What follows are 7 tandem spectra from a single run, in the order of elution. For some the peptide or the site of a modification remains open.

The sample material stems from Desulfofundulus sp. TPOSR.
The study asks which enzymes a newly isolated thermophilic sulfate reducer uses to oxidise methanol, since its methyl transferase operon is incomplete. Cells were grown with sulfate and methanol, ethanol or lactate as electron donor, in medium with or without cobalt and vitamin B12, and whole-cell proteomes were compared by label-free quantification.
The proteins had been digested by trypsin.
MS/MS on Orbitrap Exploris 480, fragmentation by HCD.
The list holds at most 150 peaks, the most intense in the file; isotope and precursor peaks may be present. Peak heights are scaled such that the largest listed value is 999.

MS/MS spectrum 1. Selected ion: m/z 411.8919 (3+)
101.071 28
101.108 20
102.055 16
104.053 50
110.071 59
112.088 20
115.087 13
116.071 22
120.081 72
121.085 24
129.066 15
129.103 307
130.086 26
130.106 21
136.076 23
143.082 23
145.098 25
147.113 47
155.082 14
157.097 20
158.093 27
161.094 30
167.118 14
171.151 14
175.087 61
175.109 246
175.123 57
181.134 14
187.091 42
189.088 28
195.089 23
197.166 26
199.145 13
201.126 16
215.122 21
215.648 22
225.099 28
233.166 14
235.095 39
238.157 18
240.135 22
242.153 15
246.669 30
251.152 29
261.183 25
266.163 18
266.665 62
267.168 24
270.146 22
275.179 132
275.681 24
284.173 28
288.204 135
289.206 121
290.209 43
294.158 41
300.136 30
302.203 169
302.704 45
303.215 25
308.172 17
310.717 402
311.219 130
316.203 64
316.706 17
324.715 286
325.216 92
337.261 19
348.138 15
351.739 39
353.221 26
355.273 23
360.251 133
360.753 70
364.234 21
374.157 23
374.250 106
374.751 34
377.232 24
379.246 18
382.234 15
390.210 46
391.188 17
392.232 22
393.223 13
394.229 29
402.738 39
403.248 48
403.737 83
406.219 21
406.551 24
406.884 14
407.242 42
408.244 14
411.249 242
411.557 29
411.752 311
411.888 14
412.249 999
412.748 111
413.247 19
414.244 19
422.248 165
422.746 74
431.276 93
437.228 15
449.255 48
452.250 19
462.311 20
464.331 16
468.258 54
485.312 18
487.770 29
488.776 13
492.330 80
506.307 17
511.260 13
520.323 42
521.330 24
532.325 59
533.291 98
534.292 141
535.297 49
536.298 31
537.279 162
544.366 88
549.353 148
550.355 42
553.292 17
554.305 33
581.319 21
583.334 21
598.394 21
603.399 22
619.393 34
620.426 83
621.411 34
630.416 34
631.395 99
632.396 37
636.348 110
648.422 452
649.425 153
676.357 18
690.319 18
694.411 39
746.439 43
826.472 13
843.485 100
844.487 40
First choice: KMMPW[Oxidation]LQKR
Confidence in the match: 40%
Measured neutral mass: 1232.654 Da
Explained peaks: 101.071 -> immonium Q, 101.108 -> a1, 104.053 -> immonium M, 112.088 -> immonium R-NH3, 158.093 -> y1-NH3, 175.123 -> y1, 187.091 -> b3-H2O^2+, 303.215 -> y2, 374.157 -> b3-NH3, 391.188 -> b3, 406.219 -> p-NH3^3+, 406.551 -> p-NH3^3+ isotope, 406.884 -> p-NH3^3+ 2nd isotope, 414.244 -> y3-NH3, 422.248 -> y6^2+, 422.746 -> y6^2+ isotope, 431.276 -> y3, 487.770 -> y7^2+, 544.366 -> y4, 553.292 -> y8^2+, 690.319 -> b5, 746.439 -> y5, 826.472 -> y6-NH3, 843.485 -> y6, 844.487 -> y6 isotope

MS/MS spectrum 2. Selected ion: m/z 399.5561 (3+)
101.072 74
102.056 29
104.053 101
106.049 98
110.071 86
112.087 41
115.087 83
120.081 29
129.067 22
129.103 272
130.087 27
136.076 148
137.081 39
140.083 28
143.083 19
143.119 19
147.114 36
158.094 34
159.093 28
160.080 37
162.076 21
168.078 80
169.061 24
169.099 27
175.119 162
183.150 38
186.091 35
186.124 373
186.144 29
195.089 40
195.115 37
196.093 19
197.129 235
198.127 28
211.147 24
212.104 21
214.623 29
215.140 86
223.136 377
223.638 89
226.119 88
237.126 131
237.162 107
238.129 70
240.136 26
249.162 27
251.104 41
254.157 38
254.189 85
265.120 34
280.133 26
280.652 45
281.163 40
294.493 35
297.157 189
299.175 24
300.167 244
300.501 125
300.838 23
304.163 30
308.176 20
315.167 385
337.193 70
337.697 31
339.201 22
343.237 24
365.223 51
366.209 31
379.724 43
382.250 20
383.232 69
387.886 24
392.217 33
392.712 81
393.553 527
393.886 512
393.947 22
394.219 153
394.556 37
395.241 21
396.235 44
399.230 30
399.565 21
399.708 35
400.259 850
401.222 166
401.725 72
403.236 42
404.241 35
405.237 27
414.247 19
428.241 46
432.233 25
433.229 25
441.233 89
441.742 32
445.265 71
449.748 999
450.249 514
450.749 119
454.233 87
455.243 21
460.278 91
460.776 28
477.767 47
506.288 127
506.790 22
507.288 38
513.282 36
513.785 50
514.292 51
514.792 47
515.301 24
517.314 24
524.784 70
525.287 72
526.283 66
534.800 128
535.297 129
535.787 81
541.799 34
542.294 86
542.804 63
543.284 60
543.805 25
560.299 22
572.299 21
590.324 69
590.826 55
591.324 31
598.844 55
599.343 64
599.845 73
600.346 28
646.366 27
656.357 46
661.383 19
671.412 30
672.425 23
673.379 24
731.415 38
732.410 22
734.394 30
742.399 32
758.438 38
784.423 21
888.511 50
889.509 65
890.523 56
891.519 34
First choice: QGLPQIN[Deamidated]NRR
Confidence in the match: 99%
Modifications: deamidation on N7
Calculated mass: 1195.6422 Da
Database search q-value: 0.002
Measured neutral mass: 1195.646 Da
Explained peaks: 101.072 -> a1, 112.087 -> immonium R-NH3, 158.094 -> a2, 168.078 -> b2-H2O, 169.061 -> b2-NH3, 175.119 -> y1, 186.091 -> b2, 214.623 -> y3-NH3^2+, 223.136 -> y3^2+, 223.638 -> y3^2+ isotope, 280.652 -> y4^2+, 281.163 -> b3-H2O, 299.175 -> b3, 300.167 -> y7^3+, 300.501 -> y7^3+ isotope, 300.838 -> y7^3+ 2nd isotope, 337.193 -> y5^2+, 337.697 -> y5^2+ isotope, 339.201 -> int LPQ, 392.712 -> y6-NH3^2+, 393.553 -> p-H2O^3+, 393.886 -> p-H2O^3+ isotope, 394.219 -> p-H2O^3+ 2nd isotope, 394.556 -> p-H2O^3+ 3rd isotope, 401.222 -> y6^2+, 401.725 -> y6^2+ isotope, 428.241 -> y3-NH3, 441.233 -> y7-NH3^2+, 445.265 -> y3, 449.748 -> y7^2+, 450.249 -> y7^2+ isotope, 450.749 -> y7^2+ 2nd isotope, 454.233 -> int PQIN[Deamidated], 506.288 -> y8^2+, 506.790 -> y8^2+ isotope, 526.283 -> y9-NH3^2+, 534.800 -> y9^2+, 535.297 -> y9^2+ isotope, 560.299 -> y4, 656.357 -> y5-NH3, 673.379 -> y5, 734.394 -> b7-H2O

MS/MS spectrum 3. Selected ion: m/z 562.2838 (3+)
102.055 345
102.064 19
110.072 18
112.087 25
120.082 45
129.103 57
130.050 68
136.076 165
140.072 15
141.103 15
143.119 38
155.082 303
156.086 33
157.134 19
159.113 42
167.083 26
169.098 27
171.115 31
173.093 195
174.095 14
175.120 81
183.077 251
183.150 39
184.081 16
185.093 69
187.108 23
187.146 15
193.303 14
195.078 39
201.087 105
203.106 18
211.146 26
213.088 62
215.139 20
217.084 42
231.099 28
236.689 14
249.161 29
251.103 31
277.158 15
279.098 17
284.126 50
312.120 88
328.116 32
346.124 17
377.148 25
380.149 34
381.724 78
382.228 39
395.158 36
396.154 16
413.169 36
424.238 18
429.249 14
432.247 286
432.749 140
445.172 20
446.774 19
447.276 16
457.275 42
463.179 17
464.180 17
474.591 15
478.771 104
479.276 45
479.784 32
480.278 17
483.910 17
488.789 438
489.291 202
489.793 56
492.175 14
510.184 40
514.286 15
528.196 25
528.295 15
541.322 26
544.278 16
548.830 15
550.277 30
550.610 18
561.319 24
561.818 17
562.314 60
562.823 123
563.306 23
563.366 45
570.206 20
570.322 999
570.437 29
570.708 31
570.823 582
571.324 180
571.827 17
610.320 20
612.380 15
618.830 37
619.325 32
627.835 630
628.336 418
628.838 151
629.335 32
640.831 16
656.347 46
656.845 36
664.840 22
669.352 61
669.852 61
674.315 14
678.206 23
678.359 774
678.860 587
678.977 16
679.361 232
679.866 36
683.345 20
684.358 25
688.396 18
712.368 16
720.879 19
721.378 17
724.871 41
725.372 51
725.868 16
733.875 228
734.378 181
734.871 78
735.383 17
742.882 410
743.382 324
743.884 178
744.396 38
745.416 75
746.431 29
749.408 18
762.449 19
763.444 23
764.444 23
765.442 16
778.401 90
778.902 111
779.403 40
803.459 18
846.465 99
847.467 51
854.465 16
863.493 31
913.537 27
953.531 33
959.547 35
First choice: unidentified
Measured neutral mass: 1683.830 Da

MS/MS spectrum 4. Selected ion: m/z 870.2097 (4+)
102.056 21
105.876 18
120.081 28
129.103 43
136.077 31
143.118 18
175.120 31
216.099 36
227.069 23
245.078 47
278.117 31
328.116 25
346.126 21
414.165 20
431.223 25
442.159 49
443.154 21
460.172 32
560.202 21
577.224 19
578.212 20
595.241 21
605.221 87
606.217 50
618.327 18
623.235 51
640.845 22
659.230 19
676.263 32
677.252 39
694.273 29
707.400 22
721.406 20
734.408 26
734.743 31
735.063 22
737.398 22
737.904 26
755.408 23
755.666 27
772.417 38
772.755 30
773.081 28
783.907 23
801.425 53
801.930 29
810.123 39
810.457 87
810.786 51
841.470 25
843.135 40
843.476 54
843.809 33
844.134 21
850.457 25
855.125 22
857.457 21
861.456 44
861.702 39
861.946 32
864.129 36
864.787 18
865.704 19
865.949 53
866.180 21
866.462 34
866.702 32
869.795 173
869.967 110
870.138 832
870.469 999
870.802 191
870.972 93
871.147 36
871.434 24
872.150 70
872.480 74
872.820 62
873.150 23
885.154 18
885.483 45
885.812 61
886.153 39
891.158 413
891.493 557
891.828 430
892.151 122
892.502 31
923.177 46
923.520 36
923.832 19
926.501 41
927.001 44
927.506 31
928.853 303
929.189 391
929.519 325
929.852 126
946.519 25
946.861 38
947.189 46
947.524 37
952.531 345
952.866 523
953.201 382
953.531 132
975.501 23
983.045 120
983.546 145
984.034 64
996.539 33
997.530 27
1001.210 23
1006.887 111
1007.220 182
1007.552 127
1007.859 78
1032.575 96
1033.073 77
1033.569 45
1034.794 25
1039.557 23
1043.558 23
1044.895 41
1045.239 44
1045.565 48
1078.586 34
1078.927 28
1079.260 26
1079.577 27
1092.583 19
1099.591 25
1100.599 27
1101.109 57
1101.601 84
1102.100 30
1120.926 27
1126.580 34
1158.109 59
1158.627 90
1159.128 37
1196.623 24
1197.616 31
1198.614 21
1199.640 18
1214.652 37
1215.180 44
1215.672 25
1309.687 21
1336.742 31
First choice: EDTNYALGSVLNHVLLHQT[Formyl]VIGLEAREQMAK
Confidence in the match: 60%
Measured neutral mass: 3476.810 Da
Explained peaks: 102.056 -> a1, 129.103 -> y1-H2O, 136.077 -> immonium Y, 216.099 -> int TN, 227.069 -> b2-H2O, 245.078 -> b2, 278.117 -> int NY, 328.116 -> b3-H2O, 346.126 -> b3, 442.159 -> b4-H2O, 460.172 -> b4, 595.241 -> a5, 605.221 -> b5-H2O, 606.217 -> b5-NH3, 623.235 -> b5, 676.263 -> b6-H2O, 677.252 -> b6-NH3, 694.273 -> b6, 734.408 -> y19^3+, 734.743 -> y19^3+ isotope, 737.398 -> y13^2+, 737.904 -> y13^2+ isotope, 772.417 -> y20^3+, 772.755 -> y20^3+ isotope, 801.425 -> y14^2+, 801.930 -> y14^2+ isotope, 810.123 -> y21^3+, 810.457 -> y21^3+ isotope, 810.786 -> y21^3+ 2nd isotope, 843.135 -> y22^3+, 843.476 -> y22^3+ isotope, 843.809 -> y22^3+ 2nd isotope, 861.456 -> b16-H2O^2+, 861.946 -> b16-NH3^2+, 865.704 -> p-H2O^4+, 865.949 -> p-NH3^4+, 872.150 -> y23^3+, 872.480 -> y23^3+ isotope, 872.820 -> y23^3+ 2nd isotope, 873.150 -> y23^3+ 3rd isotope, 891.158 -> y24^3+, 891.493 -> y24^3+ isotope, 891.828 -> y24^3+ 2nd isotope, 926.501 -> y16^2+, 927.001 -> y16^2+ isotope, 927.506 -> y16^2+ 2nd isotope, 928.853 -> y25^3+, 929.189 -> y25^3+ isotope, 929.519 -> y25^3+ 2nd isotope, 929.852 -> y25^3+ 3rd isotope, 952.531 -> y26^3+, 952.866 -> y26^3+ isotope, 953.201 -> y26^3+ 2nd isotope, 953.531 -> y26^3+ 3rd isotope, 983.045 -> y17^2+, 983.546 -> y17^2+ isotope, 1006.887 -> y27^3+, 1007.220 -> y27^3+ isotope, 1007.552 -> y27^3+ 2nd isotope, 1032.575 -> y18^2+, 1033.073 -> y18^2+ isotope, 1033.569 -> y18^2+ 2nd isotope, 1044.895 -> y28^3+, 1078.586 -> y29^3+, 1078.927 -> y29^3+ isotope, 1079.260 -> y29^3+ 2nd isotope, 1092.583 -> y19-NH3^2+, 1101.109 -> y19^2+

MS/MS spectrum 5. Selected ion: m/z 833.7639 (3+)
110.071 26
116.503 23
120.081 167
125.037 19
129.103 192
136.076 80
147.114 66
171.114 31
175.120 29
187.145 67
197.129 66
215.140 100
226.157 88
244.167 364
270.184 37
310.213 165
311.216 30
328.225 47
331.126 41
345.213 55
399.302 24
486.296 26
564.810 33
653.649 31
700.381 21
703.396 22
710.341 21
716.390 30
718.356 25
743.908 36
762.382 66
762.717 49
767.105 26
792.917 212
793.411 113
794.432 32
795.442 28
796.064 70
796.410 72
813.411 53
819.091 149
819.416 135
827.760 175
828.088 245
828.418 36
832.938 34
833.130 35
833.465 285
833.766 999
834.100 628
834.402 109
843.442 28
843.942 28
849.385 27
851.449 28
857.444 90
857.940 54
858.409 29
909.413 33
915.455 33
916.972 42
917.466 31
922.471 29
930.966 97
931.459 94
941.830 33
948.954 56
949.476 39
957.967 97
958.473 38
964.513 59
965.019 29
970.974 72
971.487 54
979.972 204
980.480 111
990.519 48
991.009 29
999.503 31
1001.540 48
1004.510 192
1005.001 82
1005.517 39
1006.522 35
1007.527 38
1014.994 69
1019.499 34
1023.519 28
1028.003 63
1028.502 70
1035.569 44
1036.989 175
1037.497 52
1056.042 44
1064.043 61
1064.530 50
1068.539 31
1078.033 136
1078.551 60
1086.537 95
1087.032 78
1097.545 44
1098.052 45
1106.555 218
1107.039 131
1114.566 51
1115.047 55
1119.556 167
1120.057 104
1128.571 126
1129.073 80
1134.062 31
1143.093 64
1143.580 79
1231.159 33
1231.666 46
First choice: ITLVNPPKINPPFDEFFFTPK with a calcium ion in place of two protons (+37.947 Da) (unlocalised)
Confidence in the match: 90%
Measured neutral mass: 2498.270 Da
Explained peaks: 120.081 -> immonium F, 129.103 -> y1-H2O, 147.114 -> y1, 187.145 -> a2, 197.129 -> b2-H2O, 215.140 -> b2, 226.157 -> y2-H2O, 244.167 -> y2, 310.213 -> b3-H2O, 311.216 -> b3-H2O isotope, 328.225 -> b3, 345.213 -> y3, 762.382 -> y19^3+, 762.717 -> y19^3+ isotope, 792.917 -> b14^2+, 796.064 -> y20^3+, 827.760 -> p-H2O^3+, 828.088 -> p-H2O^3+ isotope, 828.418 -> p-H2O^3+ 2nd isotope, 833.766 -> p^3+, 834.100 -> p^3+ isotope, 857.444 -> b15^2+, 857.940 -> b15^2+ isotope, 915.455 -> y7, 922.471 -> b16-NH3^2+, 930.966 -> b16^2+, 970.974 -> y16-H2O^2+, 979.972 -> y16^2+, 980.480 -> y16^2+ isotope, 1004.510 -> b17^2+, 1028.003 -> y17-H2O^2+, 1028.502 -> y17-H2O^2+ isotope, 1036.989 -> y17^2+, 1037.497 -> y17^2+ isotope, 1078.033 -> b18^2+, 1086.537 -> y18^2+, 1087.032 -> y18^2+ isotope, 1119.556 -> b19-H2O^2+, 1120.057 -> b19-H2O^2+ isotope, 1128.571 -> b19^2+, 1129.073 -> b19^2+ isotope, 1134.062 -> y19-H2O^2+, 1143.093 -> y19^2+

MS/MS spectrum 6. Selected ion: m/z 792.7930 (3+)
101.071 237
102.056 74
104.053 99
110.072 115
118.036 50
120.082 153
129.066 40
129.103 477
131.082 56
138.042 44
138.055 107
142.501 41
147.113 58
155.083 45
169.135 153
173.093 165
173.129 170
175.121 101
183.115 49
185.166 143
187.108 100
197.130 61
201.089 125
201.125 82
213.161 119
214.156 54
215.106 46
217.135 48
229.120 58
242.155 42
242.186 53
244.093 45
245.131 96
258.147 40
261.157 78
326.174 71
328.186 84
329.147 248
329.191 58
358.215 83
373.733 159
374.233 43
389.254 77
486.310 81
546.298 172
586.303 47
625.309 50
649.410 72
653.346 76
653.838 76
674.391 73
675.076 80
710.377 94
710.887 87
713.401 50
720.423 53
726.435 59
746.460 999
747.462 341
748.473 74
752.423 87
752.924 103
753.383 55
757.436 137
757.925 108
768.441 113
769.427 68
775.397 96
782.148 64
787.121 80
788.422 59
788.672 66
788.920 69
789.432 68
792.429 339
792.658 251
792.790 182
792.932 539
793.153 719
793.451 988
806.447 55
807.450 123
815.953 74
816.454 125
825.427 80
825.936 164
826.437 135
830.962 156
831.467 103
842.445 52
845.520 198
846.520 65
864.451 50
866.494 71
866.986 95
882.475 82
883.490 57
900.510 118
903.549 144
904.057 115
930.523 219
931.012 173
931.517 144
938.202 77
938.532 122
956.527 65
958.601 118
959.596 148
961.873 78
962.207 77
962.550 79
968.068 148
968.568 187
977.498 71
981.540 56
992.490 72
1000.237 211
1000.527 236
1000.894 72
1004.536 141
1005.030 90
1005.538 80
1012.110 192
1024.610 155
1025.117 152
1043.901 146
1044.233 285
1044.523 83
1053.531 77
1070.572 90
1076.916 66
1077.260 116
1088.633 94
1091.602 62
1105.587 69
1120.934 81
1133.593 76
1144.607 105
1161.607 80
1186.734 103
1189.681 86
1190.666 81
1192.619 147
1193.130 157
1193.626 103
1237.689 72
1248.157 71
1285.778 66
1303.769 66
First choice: AEQLETGLKVVDLLVPFLKGGK, carrying a sodium ion in place of a proton (+21.982 Da) at an undetermined site
Confidence in the match: 90%
Measured neutral mass: 2375.357 Da
Explained peaks: 101.071 -> immonium Q, 102.056 -> immonium E, 120.082 -> immonium F, 129.103 -> y1-H2O, 131.082 -> y3^2+, 147.113 -> y1, 173.093 -> a2, 187.108 -> y2-NH3, 201.089 -> b2, 261.157 -> y3, 328.186 -> int VDL, 329.147 -> b3, 358.215 -> int PFL, 373.733 -> y7^2+, 374.233 -> y7^2+ isotope, 389.254 -> y4, 486.310 -> int PFLK, 546.298 -> b10^2+, 649.410 -> y6, 653.346 -> b12^2+, 746.460 -> y7, 747.462 -> y7 isotope, 757.925 -> b14-NH3^2+, 787.121 -> p-NH3^3+, 792.790 -> p^3+, 807.450 -> b15-NH3^2+, 815.953 -> b15^2+, 816.454 -> b15^2+ isotope, 845.520 -> y8, 846.520 -> y8 isotope, 958.601 -> y9, 968.068 -> y18^2+, 968.568 -> y18^2+ isotope, 992.490 -> b9, 1024.610 -> y19^2+, 1025.117 -> y19^2+ isotope, 1088.633 -> y20^2+, 1186.734 -> y11, 1190.666 -> b11, 1285.778 -> y12

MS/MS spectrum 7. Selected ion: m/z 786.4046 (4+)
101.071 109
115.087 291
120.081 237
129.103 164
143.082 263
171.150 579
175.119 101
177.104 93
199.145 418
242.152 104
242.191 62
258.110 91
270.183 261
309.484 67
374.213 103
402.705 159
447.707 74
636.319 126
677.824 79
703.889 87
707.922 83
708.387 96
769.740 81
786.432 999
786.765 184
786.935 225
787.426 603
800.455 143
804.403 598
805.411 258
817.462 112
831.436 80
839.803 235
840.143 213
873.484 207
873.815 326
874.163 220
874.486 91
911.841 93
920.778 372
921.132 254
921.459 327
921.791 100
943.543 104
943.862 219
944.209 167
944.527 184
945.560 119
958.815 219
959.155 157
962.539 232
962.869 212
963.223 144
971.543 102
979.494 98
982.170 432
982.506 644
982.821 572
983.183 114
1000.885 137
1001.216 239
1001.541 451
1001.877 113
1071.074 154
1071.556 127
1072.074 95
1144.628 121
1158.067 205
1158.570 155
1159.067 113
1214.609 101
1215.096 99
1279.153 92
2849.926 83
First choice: VVALGFQLAEGKLIGPQDFFADPAFDQAR with a sodium ion in place of a proton (+21.982 Da); the site is not settled
Confidence in the match: 40%
Measured neutral mass: 3141.589 Da
Explained peaks: 101.071 -> immonium Q, 120.081 -> immonium F, 171.150 -> a2, 175.119 -> y1, 199.145 -> b2, 242.152 -> int ALG, 242.191 -> a3, 270.183 -> b3, 374.213 -> y3, 402.705 -> y7^2+, 636.319 -> y5, 804.403 -> y7, 805.411 -> y7 isotope, 920.778 -> y25^3+, 982.170 -> y27^3+, 982.506 -> y27^3+ isotope, 1158.067 -> y21^2+, 1158.570 -> y21^2+ isotope, 1159.067 -> y21^2+ 2nd isotope, 1214.609 -> y22^2+